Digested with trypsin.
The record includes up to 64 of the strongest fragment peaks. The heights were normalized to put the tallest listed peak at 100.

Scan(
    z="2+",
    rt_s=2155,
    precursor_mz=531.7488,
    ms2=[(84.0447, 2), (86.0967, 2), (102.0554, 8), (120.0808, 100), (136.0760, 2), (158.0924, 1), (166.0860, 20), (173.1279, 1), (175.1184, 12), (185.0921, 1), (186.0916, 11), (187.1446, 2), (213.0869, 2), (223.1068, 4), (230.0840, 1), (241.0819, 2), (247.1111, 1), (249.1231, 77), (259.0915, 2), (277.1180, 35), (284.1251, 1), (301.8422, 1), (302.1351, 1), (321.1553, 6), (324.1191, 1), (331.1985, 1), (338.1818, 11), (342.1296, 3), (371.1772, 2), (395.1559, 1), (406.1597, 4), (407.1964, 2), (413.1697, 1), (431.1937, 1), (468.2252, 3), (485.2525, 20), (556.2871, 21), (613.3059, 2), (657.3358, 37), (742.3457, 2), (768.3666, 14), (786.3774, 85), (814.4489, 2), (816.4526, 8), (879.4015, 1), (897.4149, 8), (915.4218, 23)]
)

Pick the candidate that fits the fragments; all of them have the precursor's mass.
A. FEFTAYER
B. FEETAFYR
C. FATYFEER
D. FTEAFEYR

Option: B; peptide: FEETAFYR. b and y ions matched in the spectrum: 4 for A, 9 for B, 2 for C and 4 for D.

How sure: 0.99
Peak identities: E-H2O immonium (84.0447), E immonium (102.0554), F immonium (120.0808), Y immonium (136.0760), y(1)-NH3 (158.0924), y(1) (175.1184), int. EE-H2O (241.0819), a(2) (249.1231), int. EE (259.0915), b(2) (277.1180), int. ETA-H2O (284.1251), int. ETA (302.1351), y(2)-NH3 (321.1553), y(2) (338.1818), b(3) (406.1597), y(3)-NH3 (468.2252), y(3) (485.2525), y(4) (556.2871), y(5) (657.3358), y(6)-H2O (768.3666), y(6) (786.3774), y(7)-H2O (897.4149), y(7) (915.4218)